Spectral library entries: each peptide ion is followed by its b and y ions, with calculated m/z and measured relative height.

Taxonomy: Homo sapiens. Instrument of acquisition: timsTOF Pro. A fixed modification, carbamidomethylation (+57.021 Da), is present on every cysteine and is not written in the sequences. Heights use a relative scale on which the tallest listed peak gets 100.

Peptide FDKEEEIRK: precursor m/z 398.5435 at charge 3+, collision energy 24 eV
273.174 18 y4(2+)
303.214 9 y2
389.666 31 b6(2+)
391.198 8 b3
402.217 22 y6(2+)
416.298 37 y3
466.264 40 y7(2+)
520.240 17 b4
523.777 70 y8(2+)
524.259 26 b8(2+)
545.341 49 y4
649.283 11 b5
674.383 100 y5
778.325 9 b6
803.426 89 y6

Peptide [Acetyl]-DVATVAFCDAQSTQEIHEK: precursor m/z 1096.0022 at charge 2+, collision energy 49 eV
257.113 76 b2
328.150 54 b3
413.214 10 y3
429.198 68 b4
526.298 69 y4
528.266 83 b5
599.304 100 b6
655.341 44 y5
746.372 66 b7
783.400 10 y6
884.447 63 y7
971.479 10 y8
1092.467 40 b10
1099.538 50 y9
1220.525 39 b11
1285.602 11 y11
1445.633 36 y12
1663.738 21 y14

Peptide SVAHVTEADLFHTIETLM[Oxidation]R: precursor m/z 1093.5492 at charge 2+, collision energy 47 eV
395.204 83 b4
494.272 87 b5
536.286 85 y4
595.320 29 b6
665.329 62 y5
724.362 75 b7
778.413 17 y6
795.400 75 b8
910.427 87 b9
1016.519 22 y8
1023.511 72 b10
1163.588 100 y9
1170.579 17 b11
1307.638 42 b12

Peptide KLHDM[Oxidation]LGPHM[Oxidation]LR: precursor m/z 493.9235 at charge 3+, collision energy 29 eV
242.186 30 b2
286.652 83 y4(2+)
288.203 29 y2
321.157 55 b5(2+)
379.245 46 b3
406.210 67 b7(2+)
420.231 71 y7(2+)
435.238 55 y3
493.749 41 y8(2+)
494.272 100 b4
523.266 52 b9(2+)
572.297 60 y4
619.792 64 y10(2+)
641.308 45 b5
669.350 45 y5
676.334 40 y11(2+)
726.372 73 y6
754.392 31 b6
1101.518 30 y9

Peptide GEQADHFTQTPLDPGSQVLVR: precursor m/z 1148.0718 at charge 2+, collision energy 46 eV
614.398 58 y5
638.253 86 b6
785.321 100 b7
855.505 90 y8
886.369 64 b8
1014.428 96 b9
1115.475 22 b10
1180.668 22 y11

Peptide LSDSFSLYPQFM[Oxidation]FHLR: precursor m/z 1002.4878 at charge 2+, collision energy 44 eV
201.123 41 b2
288.203 43 y2
316.150 50 b3
403.182 10 b4
425.262 43 y3
550.251 56 b5
572.330 28 y4
637.283 41 b6
719.366 73 y5
750.367 53 b7
866.434 46 y6
913.430 46 b8
994.493 19 y7
1091.546 100 y8
1138.542 50 b10
1254.609 37 y9
1367.693 11 y10

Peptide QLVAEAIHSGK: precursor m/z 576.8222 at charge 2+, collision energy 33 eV
204.134 56 y2
242.150 17 b2
291.166 55 y3
341.218 33 b3
428.225 100 y4
541.298 32 b5
541.309 31 y5
612.335 32 b6
612.346 72 y6
741.389 41 y7
812.426 66 y8
911.495 41 y9
1024.579 7 y10

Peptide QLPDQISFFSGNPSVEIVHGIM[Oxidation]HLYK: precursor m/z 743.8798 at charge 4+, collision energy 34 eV
310.176 14 y2
423.260 24 y3
454.230 28 b4
507.763 31 y8(2+)
557.297 25 y9(2+)
560.319 18 y4
582.288 51 b5
613.839 37 y10(2+)
678.361 37 y11(2+)
695.372 23 b6
707.354 20 y5
727.895 61 y12(2+)
771.411 36 y13(2+)
782.404 22 b7
819.937 100 y14(2+)
820.439 88 y6
876.959 27 y15(2+)
877.460 27 y7
905.469 37 y16(2+)
929.473 41 b8
948.985 6 y17(2+)
1014.519 20 y8
1022.520 12 y18(2+)
1076.541 37 b9
1077.037 37 b20(2+)
1096.054 16 y19(2+)
1113.587 10 y9
1139.570 22 y20(2+)
1196.112 11 y21(2+)
1220.595 6 b11
1226.671 18 y10
1317.655 32 y23(2+)
1355.714 6 y11
1431.690 12 b13